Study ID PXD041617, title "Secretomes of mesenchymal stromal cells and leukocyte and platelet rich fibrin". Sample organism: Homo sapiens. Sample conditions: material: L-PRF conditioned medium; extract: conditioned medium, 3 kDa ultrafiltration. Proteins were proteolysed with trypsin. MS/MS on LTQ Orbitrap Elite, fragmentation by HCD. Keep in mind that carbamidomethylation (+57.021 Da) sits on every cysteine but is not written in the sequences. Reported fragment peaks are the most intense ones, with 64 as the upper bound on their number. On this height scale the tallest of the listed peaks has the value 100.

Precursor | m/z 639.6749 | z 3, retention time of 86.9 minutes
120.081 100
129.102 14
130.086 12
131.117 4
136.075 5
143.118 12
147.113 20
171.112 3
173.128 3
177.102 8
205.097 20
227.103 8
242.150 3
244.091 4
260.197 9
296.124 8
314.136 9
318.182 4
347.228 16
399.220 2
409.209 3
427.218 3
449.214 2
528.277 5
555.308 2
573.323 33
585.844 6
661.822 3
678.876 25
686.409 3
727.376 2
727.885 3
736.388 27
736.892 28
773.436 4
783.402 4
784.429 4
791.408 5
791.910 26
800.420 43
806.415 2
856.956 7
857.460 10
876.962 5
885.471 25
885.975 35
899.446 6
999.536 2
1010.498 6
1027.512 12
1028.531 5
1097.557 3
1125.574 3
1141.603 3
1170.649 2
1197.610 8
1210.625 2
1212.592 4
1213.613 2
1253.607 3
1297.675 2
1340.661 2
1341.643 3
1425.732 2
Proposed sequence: FGIQDGEQRISLPESLK, firm, 99%
Mods: none
Calculated monoisotopic mass: 1916.0003 Da
Precursor mass error: +1.3 ppm
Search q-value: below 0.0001
Protein's organism: Homo sapiens
Measured neutral mass: 1916.003 Da
Assigned peaks: [(120.081, "imm F"), (129.102, "y1-H2O"), (130.086, "y1-NH3"), (143.118, "internal-GI-CO"), (147.113, "y1"), (171.112, "internal-GI"), (177.102, "a2"), (205.097, "b2"), (227.103, "internal-PE"), (242.150, "internal-IQ"), (244.091, "internal-QD"), (260.197, "y2"), (296.124, "internal-PES-H2O"), (314.136, "internal-PES"), (318.182, "b3"), (347.228, "y3"), (427.218, "internal-SLPE"), (555.308, "y5-H2O"), (573.323, "y5"), (585.844, "y10++"), (678.876, "y12++"), (686.409, "y6"), (736.388, "y13++"), (736.892, "y13++ M+1"), (773.436, "y7"), (791.408, "y14-H2O++"), (791.910, "y14-NH3++"), (800.420, "y14++"), (856.956, "y15++"), (857.460, "y15++ M+1"), (885.471, "y16++"), (885.975, "y16++ M+1")]